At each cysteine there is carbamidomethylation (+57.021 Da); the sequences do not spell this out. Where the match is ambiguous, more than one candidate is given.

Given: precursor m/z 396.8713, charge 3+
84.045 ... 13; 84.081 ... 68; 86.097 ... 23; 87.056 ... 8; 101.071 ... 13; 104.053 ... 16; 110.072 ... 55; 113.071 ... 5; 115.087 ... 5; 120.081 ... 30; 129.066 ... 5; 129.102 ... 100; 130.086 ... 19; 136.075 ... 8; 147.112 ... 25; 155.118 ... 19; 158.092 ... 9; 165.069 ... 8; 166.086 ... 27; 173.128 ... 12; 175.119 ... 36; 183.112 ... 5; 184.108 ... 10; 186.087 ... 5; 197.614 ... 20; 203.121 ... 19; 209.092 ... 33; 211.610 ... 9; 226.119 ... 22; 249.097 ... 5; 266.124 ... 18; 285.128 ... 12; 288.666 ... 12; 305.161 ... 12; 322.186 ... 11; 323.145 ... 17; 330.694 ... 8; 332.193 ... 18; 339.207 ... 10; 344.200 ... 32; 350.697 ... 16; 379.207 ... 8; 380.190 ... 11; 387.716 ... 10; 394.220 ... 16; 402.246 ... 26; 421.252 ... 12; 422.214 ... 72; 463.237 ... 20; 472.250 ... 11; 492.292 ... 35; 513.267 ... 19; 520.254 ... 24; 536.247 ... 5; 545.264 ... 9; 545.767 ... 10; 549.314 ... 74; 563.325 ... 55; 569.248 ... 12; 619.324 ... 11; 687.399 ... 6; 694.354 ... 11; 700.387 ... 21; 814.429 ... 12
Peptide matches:
  VM(+15.99)QNHAAVFR - 99%
Chemical formula: C51H81N17O14S | Calculated mass: 1187.5870 Da | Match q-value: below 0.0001 | From protein: succinate dehydrogenase (DPMN_021450, A0A9D4NM66) | Position in protein: 111-120 | Taxon: Dreissena polymorpha
Peak labels: 84.045 (imm(Q-NH3)) | 87.056 (imm(N)) | 101.071 (imm(Q)) | 104.053 (imm(M)) | 110.072 (imm(H)) | 120.081 (imm(F)) | 158.092 (y1-NH3) | 175.119 (y1) | 183.112 (b2-CH4SO) | 305.161 (y2-NH3) | 322.186 (y2) | 323.145 (internal NHA) | 350.697 (y6^2) | 379.207 (internal HAAV) | 421.252 (y3) | 463.237 (y8-NH3^2) | 492.292 (y4) | 513.267 (y9-CH4SO^2) | 545.264 (y9^2) | 545.767 (y9^2 13C) | 563.325 (y5) | 700.387 (y6) | 814.429 (y7)

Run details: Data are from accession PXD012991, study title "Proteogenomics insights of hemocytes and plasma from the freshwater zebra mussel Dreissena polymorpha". Species: Dreissena polymorpha. Proteins were digested with trypsin. What were the spectra measured on? Q Exactive.